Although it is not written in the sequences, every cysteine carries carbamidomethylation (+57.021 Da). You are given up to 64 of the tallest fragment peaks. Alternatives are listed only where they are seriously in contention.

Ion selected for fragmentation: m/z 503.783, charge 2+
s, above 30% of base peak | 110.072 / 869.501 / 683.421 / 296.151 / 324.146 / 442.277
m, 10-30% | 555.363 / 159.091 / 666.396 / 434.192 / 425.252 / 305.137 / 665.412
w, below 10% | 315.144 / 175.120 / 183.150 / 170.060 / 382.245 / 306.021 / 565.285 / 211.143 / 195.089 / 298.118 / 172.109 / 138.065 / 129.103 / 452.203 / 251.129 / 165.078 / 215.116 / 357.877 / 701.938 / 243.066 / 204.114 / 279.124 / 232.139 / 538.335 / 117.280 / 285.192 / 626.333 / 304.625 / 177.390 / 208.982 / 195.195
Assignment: HWQIPLGR (99%)
Mods: none
Bonds covered: 6 of 7
Observed mass: 1005.551 Da
Order taken from the database: P5-L6
Explained peaks: {"175.120": "y1", "232.139": "y2", "442.277": "y4", "555.363": "y5", "683.421": "y6", "869.501": "y7", "324.146": "b2", "452.203": "b3", "565.285": "b4", "215.116": "y2-NH3", "425.252": "y4-NH3", "538.335": "y5-NH3", "666.396": "y6-NH3", "434.192": "b3-H2O", "296.151": "a2", "183.150": "int(IP-CO)", "211.143": "int(IP)", "315.144": "int(WQ)", "110.072": "Imm-H", "159.091": "Imm-W"}

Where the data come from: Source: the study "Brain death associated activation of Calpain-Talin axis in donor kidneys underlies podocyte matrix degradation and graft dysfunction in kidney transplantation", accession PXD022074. Sample origin: Homo sapiens. Proteins were proteolysed with trypsin. Spectra from Q Exactive HF.